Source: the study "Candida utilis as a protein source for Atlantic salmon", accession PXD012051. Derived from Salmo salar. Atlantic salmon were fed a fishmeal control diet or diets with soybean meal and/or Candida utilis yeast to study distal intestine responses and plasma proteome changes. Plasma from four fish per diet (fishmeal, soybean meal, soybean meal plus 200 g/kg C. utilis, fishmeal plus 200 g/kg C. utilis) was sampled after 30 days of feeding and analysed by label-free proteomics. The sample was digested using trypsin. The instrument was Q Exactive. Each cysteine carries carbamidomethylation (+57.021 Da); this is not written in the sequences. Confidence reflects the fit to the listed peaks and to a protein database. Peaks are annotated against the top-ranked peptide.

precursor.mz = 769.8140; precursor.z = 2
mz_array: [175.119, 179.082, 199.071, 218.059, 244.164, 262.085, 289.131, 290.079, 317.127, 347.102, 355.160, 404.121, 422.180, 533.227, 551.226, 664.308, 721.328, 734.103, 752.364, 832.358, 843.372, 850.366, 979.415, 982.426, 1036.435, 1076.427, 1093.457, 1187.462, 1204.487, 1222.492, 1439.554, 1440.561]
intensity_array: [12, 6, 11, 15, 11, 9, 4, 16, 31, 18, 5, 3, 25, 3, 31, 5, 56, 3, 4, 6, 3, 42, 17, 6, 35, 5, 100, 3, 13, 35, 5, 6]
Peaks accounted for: 175.119 [y1], 422.180 [y3], 551.226 [y4], 664.308 [y5], 721.328 [y6], 850.366 [y7], 979.415 [y8], 1036.435 [y9], 1093.457 [y10], 1222.492 [y11], 1439.554 [y13], 317.127 [b3], 832.358 [y7-18], 1076.427 [y10-17], 1204.487 [y11-18], 289.131 [a3], 218.059 [int. GC], 262.085 [int. CE-28], 290.079 [int. CE], 347.102 [int. GCE], 404.121 [int. GCEG], 1440.561 [y13 iso1]
Best hit: VGCEGGEEGLECSR [0.99]
Modified residues: only the fixed ones; Chemical formula: C58H95N19O26S2; Precursor mass error: -0.2 ppm; Share of listed intensity explained: 90%; Observed mass: 1537.613 Da; Order not fixed by the main ion series: G2-C3, C12-S13